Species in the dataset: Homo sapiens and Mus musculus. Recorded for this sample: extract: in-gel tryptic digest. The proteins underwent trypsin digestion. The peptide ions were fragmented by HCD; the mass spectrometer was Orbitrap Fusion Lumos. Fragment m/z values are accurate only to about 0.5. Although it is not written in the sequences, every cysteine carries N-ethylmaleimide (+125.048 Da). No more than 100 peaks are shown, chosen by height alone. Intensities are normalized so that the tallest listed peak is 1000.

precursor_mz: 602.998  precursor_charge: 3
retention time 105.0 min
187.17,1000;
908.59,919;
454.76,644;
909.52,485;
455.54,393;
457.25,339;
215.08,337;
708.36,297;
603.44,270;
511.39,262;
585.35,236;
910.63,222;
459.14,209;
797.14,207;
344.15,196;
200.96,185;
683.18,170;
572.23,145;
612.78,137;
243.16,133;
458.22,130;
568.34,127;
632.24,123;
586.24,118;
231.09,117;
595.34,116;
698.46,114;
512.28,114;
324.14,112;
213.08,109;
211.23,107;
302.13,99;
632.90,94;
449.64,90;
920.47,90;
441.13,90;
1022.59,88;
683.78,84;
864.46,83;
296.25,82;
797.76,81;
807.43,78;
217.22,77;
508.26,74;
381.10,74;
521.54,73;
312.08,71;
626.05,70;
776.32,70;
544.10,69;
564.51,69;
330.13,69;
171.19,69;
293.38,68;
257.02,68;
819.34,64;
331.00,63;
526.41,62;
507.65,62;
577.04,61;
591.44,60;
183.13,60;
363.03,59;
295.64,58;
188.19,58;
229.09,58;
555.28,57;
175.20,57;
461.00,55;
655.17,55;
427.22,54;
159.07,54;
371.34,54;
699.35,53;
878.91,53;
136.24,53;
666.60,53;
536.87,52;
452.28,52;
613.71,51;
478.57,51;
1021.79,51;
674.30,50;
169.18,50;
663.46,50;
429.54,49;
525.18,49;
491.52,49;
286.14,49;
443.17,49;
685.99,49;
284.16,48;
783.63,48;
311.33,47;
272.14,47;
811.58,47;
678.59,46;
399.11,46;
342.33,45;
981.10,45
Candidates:
#1 DVCTELLPLIKPQGR	firm, 99%
PTMs: only the fixed ones
Calculated monoisotopic mass: 1805.9710 Da
Backbone bonds with an ion: 10 of 14
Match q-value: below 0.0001
Taxon: Homo sapiens
Neutral mass: 1805.972 Da
Order not fixed by the main ion series: D1-V2, E5-L6, P12-G14
Matched peaks: y1 (175.20), a2 (187.17), b2 (215.08), b3 (443.17), y8(2+) (454.76), y4 (457.25), y4 isotope (458.22), y9(2+) (511.39), b4 (544.10), y5-NH3 or y10(2+) (568.34), y5 (585.35), y5 isotope (586.24), y11(2+) (632.24), y12(2+) (683.18), y6 (698.46), y6 isotope (699.35), y13(2+) (797.14), y7 (811.58), y8 (908.59), y8 isotope (909.52), y9 (1021.79)